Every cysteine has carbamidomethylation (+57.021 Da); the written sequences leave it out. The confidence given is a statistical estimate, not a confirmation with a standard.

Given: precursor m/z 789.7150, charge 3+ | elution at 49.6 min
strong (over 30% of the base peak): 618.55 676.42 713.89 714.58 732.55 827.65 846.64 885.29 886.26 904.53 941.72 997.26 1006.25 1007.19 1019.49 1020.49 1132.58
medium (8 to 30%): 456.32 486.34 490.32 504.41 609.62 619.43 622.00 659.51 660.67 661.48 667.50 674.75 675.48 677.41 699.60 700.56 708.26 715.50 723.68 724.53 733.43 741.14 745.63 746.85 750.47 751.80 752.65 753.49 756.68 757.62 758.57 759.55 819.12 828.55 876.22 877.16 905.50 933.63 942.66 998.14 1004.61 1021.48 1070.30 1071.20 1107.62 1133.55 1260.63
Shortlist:
1. IDKELDAANHQLDEVGEEVSR 0.99
Mods: none
Theoretical neutral mass: 2366.1350 Da
Protein's organism: Pseudomonas putida
Fragment assignments: y4 at 490.32, y6 at 676.42, y8 at 904.53, y9 at 1019.49, y10 at 1132.58, y11 at 1260.63, y12 2+ at 699.60, y13 2+ at 756.68, y15 2+ at 827.65, y16 2+ at 885.29, y17 2+ at 941.72, y18 2+ at 1006.25, y19 2+ at 1070.30, y19 3+ at 713.89, b4 at 486.34, b10 at 1107.62, b11 2+ at 618.55, b13 2+ at 732.55, b15 2+ at 846.64, y6 13C at 677.41, y8 13C at 905.50, y9 13C at 1020.49, y10 13C at 1133.55

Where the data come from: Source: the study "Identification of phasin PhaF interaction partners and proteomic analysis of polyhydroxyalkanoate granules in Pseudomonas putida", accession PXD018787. The biological source of the sample is Pseudomonas putida KT2440. Sample conditions: strain: KT2440; material: soluble cell lysate, Ni-Sepharose eluate; treatment: His6-PhaF bait pull-down; medium: M63 nitrogen-limited minimal medium with 15 mM sodium octanoate; time: 24 hours; extract: Ni-Sepharose affinity elution. Cleaved with trypsin. Run on LTQ Orbitrap Velos, fragmented with CID. Fragments were measured at unit resolution, so match them within 0.5 m/z.